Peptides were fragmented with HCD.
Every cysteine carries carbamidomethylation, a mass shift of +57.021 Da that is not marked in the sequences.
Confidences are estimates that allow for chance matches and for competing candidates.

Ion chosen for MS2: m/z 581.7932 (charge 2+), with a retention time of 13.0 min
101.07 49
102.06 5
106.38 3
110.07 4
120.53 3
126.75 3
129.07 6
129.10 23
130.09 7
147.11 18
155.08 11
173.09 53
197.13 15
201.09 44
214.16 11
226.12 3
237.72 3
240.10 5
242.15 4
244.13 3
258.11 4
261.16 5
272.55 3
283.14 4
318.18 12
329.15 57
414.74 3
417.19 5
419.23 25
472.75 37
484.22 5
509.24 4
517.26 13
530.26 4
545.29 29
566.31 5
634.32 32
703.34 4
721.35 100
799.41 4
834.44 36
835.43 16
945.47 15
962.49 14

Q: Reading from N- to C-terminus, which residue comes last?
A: Lysine, symbol K.

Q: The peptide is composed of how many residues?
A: Length: 11 residues.

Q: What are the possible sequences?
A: AEQISSQTGNK
Conf.: secure, 99%
Could also be: none in contention

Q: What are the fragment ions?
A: 147.11 y1, 261.16 y2, 318.18 y3, 419.23 y4, 634.32 y6, 721.35 y7, 834.44 y8, 962.49 y9, 201.09 b2, 329.15 b3, 129.10 y1-H2O, 130.09 y1-NH3, 244.13 y2-NH3, 530.26 y5-NH3, 703.34 y7-H2O, 945.47 y9-NH3, 472.75 y9-H2O++, 173.09 a2, 214.16 QI-CO internal, 240.10 EQ-H2O internal, 242.15 QI internal, 258.11 EQ internal, 101.07 immonium Q, 102.06 immonium E

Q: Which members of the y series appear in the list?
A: y1, y2, y3, y4, y6, y7, y8 and y9.

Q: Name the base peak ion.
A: For m/z 721.35, the assignment is y7: the last 7 residues (SSQTGNK), charge 1+.